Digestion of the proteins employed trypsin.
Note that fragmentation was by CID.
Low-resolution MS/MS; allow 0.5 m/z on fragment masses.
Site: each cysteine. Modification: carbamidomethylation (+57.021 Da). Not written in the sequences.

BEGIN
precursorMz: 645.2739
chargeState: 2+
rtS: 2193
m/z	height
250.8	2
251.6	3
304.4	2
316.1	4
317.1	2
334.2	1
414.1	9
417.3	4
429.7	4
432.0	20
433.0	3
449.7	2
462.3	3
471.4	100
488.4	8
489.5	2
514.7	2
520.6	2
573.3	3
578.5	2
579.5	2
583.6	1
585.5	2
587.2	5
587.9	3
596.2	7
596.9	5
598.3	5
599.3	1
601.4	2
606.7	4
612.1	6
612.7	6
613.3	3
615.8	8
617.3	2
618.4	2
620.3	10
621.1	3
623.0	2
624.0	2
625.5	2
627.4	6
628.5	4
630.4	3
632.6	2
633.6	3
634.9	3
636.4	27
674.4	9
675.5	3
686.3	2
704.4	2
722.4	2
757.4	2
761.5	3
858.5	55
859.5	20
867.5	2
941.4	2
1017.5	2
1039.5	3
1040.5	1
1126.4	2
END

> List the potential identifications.
YST(+79.97)PSGEALER
ID confidence: 98%

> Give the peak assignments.
y3	417.3
y4	488.4
y5	617.3
y6	674.4
y7	761.5
y8	858.5
y9	1039.5
b3	432.0
y9-98	941.4
y9-98^2	471.4
b3-98	334.2
b3-18	414.1
b5-18	598.3
b7-98	704.4
b10-98	1017.5
prec-18^2	636.4
b3 13C	433.0
y4 13C	489.5
y6 13C	675.5
y8 13C	859.5
y9 13C	1040.5